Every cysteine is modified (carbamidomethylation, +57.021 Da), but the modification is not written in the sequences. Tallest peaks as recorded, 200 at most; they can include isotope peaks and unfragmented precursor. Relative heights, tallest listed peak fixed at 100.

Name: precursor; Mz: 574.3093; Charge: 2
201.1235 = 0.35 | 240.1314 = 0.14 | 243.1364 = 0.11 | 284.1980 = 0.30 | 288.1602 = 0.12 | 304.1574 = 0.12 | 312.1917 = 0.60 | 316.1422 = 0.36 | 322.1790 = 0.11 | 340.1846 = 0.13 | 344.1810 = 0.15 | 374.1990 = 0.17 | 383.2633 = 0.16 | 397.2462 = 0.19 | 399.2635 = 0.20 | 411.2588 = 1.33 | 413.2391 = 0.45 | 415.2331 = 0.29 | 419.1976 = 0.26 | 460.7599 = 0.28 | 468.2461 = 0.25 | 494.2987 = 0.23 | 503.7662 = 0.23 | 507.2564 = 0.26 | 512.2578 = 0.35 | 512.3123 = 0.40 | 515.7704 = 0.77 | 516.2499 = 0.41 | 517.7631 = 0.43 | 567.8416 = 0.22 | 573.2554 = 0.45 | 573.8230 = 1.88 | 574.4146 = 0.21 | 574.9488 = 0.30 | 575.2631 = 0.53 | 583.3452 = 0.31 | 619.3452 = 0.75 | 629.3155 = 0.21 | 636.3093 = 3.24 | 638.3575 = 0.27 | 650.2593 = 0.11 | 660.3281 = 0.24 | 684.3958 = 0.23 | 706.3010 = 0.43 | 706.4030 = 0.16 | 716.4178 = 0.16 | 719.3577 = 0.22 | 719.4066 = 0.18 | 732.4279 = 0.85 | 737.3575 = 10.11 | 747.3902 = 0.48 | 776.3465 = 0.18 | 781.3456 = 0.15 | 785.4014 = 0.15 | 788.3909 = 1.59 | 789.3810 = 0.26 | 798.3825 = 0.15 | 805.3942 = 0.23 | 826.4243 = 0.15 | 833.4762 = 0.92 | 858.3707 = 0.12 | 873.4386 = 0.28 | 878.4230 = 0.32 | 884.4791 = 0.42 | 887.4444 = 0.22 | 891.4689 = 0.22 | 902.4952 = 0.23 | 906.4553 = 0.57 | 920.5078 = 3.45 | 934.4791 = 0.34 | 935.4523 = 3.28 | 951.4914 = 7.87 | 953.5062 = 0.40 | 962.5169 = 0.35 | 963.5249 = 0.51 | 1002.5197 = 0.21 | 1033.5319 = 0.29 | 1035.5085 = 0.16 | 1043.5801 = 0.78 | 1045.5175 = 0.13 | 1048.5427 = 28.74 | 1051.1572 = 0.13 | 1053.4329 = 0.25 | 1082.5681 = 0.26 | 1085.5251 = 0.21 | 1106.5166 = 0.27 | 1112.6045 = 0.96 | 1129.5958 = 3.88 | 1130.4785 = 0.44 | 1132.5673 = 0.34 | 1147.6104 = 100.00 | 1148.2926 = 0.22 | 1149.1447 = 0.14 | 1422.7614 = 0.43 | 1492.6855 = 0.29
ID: VPK(+86.04)TAENFR - 90%
Mods: hydroxyisobutyrylation on K3; Monoisotopic mass: 1146.6033 Da; Mass error: +0.6 ppm; Explained intensity: 80%; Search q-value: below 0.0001
Assignments:
636.3093  y5
737.3575  y6 +T
951.4914  y7 +K(+86.04)
1048.5427  y8 +P
411.2588  b3 +VPK(+86.04)
512.3123  b4 +T
583.3452  b5 +A
826.4243  b7 +EN
515.7704  y8-H2O++
494.2987  b4-H2O
383.2633  a3
1147.6104  precursor
413.2391  internal-PK(+86.04)T

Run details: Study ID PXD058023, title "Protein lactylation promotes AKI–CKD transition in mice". Species of origin: Mus musculus. Sample details: material: kidney. Protease used: trypsin. Run on timsTOF Pro. Note that fragments of known charge are reported as if singly charged.